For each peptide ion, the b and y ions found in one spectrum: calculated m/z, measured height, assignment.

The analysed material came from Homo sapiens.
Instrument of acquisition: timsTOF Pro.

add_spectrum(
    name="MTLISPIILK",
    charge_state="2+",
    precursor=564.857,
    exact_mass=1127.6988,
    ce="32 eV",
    ions=[(233.095, 14, "b2+"), (260.197, 23, "y2+"), (346.180, 28, "b3+"), (373.281, 73, "y3+"), (486.365, 32, "y4+"), (546.296, 16, "b5+"), (583.418, 58, "y5+"), (670.450, 100, "y6+"), (783.534, 38, "y7+"), (896.618, 45, "y8+"), (997.666, 30, "y9+")]
)

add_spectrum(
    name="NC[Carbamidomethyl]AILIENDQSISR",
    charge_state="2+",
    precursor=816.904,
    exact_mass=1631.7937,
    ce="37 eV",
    ions=[(262.151, 51, "y2+"), (275.081, 37, "b2+"), (346.118, 95, "b3+"), (459.202, 88, "b4+"), (462.267, 57, "y4+"), (572.286, 40, "b5+"), (590.326, 33, "y5+"), (685.370, 29, "b6+"), (705.353, 39, "y6+"), (814.413, 31, "b7+"), (819.396, 12, "y7+"), (928.456, 6, "b8+"), (948.438, 100, "y8+"), (1061.522, 34, "y9+"), (1171.541, 6, "b10+"), (1174.606, 26, "y10+"), (1287.690, 26, "y11+"), (1358.727, 21, "y12+")]
)

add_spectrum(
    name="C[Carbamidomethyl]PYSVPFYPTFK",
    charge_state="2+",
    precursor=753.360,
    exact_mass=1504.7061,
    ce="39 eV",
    ions=[(294.181, 50, "y2+"), (395.229, 30, "y3+"), (421.154, 100, "b3+"), (492.282, 93, "y4+"), (508.186, 60, "b4+"), (607.254, 36, "b5+"), (655.345, 47, "y5+"), (802.413, 65, "y6+"), (851.376, 43, "b7+"), (899.466, 80, "y7+"), (998.535, 49, "y8+"), (1014.439, 42, "b8+"), (1085.567, 60, "y9+"), (1248.630, 40, "y10+")]
)

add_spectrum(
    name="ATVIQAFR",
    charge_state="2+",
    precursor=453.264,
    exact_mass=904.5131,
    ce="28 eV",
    ions=[(322.187, 47, "y2+"), (393.224, 100, "y3+"), (521.283, 47, "y4+"), (634.367, 45, "y5+"), (733.436, 25, "y6+"), (834.483, 40, "y7+")]
)

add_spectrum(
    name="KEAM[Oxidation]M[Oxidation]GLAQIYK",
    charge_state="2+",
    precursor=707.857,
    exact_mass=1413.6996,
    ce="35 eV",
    ions=[(310.176, 100, "y2+"), (329.182, 13, "b3+"), (423.260, 43, "y3+"), (476.217, 6, "b4+"), (551.319, 67, "y4+"), (622.356, 46, "y5+"), (680.274, 41, "b6+"), (735.440, 30, "y6+"), (792.461, 28, "y7+"), (793.358, 34, "b7+"), (864.395, 45, "b8+"), (939.497, 15, "y8+"), (992.454, 43, "b9+"), (1086.532, 39, "y9+"), (1105.538, 29, "b10+"), (1157.569, 14, "y10+"), (1268.601, 25, "b11+"), (1286.612, 13, "y11+")]
)

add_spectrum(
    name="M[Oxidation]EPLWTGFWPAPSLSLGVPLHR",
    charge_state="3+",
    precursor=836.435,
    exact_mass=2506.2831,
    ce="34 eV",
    ions=[(277.085, 91, "b2+"), (374.138, 54, "b3+"), (425.262, 46, "y3+"), (487.222, 33, "b4+"), (522.315, 74, "y4+"), (588.348, 96, "y11++"), (621.383, 26, "y5+"), (672.393, 100, "y13++"), (673.301, 58, "b5+"), (678.405, 74, "y6+"), (765.433, 36, "y14++"), (774.349, 47, "b6+"), (791.489, 72, "y7+"), (831.371, 46, "b7+"), (867.478, 81, "y16++"), (878.521, 54, "y8+"), (918.002, 36, "y17++"), (978.439, 34, "b8+"), (1011.041, 90, "y18++"), (1078.637, 27, "y10+"), (1116.110, 50, "y20++"), (1164.518, 39, "b9+"), (1167.093, 49, "b21++"), (1175.690, 47, "y11+"), (1180.631, 52, "y21++"), (1246.727, 38, "y12+"), (1343.779, 17, "y13+")]
)

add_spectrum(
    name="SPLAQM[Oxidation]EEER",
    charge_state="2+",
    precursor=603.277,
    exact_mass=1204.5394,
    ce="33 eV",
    ions=[(298.176, 19, "b3+"), (304.162, 48, "y2+"), (369.213, 48, "b4+"), (433.204, 40, "y3+"), (497.272, 17, "b5+"), (562.247, 52, "y4+"), (644.307, 16, "b6+"), (709.282, 49, "y5+"), (773.350, 35, "b7+"), (837.341, 100, "y6+"), (902.392, 4, "b8+"), (908.378, 70, "y7+"), (1021.462, 82, "y8+"), (1118.515, 18, "y9+")]
)

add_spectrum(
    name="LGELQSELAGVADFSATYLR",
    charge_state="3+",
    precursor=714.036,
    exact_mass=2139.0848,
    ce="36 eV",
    ions=[(288.203, 22, "y2+"), (300.155, 27, "b3+"), (413.239, 17, "b4+"), (451.266, 13, "y3+"), (541.298, 28, "b5+"), (552.314, 24, "y4+"), (623.351, 70, "y5+"), (628.330, 26, "b6+"), (692.367, 15, "y13++"), (710.383, 100, "y6+"), (757.373, 27, "b7+"), (800.404, 13, "y15++"), (857.452, 38, "y7+"), (864.434, 29, "y16++"), (870.457, 27, "b8+"), (941.494, 19, "b9+"), (972.479, 17, "y8+"), (998.515, 28, "b10+"), (1043.516, 33, "y9+"), (1097.584, 12, "b11+"), (1168.621, 7, "b12+"), (1270.643, 20, "y12+"), (1283.648, 12, "b13+")]
)

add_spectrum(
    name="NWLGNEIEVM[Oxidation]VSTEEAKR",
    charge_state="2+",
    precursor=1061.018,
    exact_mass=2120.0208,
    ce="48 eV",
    ions=[(301.130, 59, "b2+"), (374.251, 39, "y3+"), (414.214, 100, "b3+"), (471.235, 54, "b4+"), (503.294, 39, "y4+"), (585.278, 52, "b5+"), (714.321, 36, "b6+"), (733.384, 21, "y6+"), (820.416, 43, "y7+"), (827.405, 52, "b7+"), (919.484, 9, "y8+"), (1055.516, 23, "b9+"), (1066.520, 38, "y9+"), (1165.588, 91, "y10+"), (1294.631, 26, "y11+"), (1301.620, 32, "b11+")]
)

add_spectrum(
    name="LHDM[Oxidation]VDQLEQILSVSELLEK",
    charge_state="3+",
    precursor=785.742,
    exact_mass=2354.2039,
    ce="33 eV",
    ions=[(366.177, 59, "b3+"), (389.239, 29, "y3+"), (428.187, 16, "b7++"), (484.729, 51, "b8++"), (502.324, 55, "y4+"), (513.213, 16, "b4+"), (549.250, 49, "b9++"), (612.281, 45, "b5+"), (613.280, 51, "b10++"), (629.866, 39, "y11++"), (631.366, 52, "y5+"), (669.822, 68, "b11++"), (694.388, 33, "y12++"), (718.398, 100, "y6+"), (726.364, 14, "b12++"), (727.308, 26, "b6+"), (769.880, 30, "b13++"), (817.467, 49, "y7+"), (819.414, 58, "b14++"), (855.367, 54, "b7+"), (872.472, 11, "y15++"), (904.499, 60, "y8+"), (968.451, 20, "b8+"), (983.993, 29, "b17++"), (1017.583, 30, "y9+"), (1097.493, 44, "b9+"), (1130.667, 43, "y10+"), (1225.552, 24, "b10+"), (1258.725, 6, "y11+")]
)

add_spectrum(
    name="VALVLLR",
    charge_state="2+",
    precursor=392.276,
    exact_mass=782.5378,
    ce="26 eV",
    ions=[(288.203, 25, "y2+"), (401.287, 55, "y3+"), (500.355, 80, "y4+"), (613.440, 100, "y5+"), (684.477, 64, "y6+")]
)